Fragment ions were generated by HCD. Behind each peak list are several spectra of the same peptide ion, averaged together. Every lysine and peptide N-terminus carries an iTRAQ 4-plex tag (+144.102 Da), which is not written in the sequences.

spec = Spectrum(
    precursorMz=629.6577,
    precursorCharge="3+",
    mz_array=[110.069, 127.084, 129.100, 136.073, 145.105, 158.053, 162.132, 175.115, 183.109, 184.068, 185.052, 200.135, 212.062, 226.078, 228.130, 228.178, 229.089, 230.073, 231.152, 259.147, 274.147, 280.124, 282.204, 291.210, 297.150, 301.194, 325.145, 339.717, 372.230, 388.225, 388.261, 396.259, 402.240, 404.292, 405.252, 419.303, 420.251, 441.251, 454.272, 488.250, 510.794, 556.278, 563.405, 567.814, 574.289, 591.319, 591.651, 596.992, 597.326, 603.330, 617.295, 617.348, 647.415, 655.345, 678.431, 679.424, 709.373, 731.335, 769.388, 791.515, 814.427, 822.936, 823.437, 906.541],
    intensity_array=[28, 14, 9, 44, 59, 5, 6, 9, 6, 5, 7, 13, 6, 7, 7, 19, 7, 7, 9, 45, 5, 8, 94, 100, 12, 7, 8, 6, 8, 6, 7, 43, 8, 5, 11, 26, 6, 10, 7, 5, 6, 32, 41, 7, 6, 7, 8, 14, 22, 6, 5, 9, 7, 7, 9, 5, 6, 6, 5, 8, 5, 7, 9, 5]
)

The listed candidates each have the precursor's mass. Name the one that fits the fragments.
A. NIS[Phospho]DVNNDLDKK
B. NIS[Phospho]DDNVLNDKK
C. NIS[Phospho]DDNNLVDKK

Final answer: A, NIS[Phospho]DVNNDLDKK.

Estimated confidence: very strong, 99%
Interpreted peaks: 145.105 = whole tag, 229.089 = int(NN), 230.073 = int(ND), 231.152 = a1, 259.147 = b1, 282.204 = y2²⁺, 291.210 = y1, 339.717 = y3²⁺, 372.230 = b2, 388.225 = int(DK), 396.259 = y4²⁺, 441.251 = b3-H3PO4, 510.794 = y6²⁺, 556.278 = b4-H3PO4, 563.405 = y2, 567.814 = y7²⁺, 596.992 = prec-H3PO4³⁺, 597.326 = prec-H3PO4³⁺ M+1, 617.348 = y8²⁺, 655.345 = b5-H3PO4, 678.431 = y3, 679.424 = y3 M+1, 709.373 = y10-H3PO4²⁺, 769.388 = b6-H3PO4, 791.515 = y4, 906.541 = y5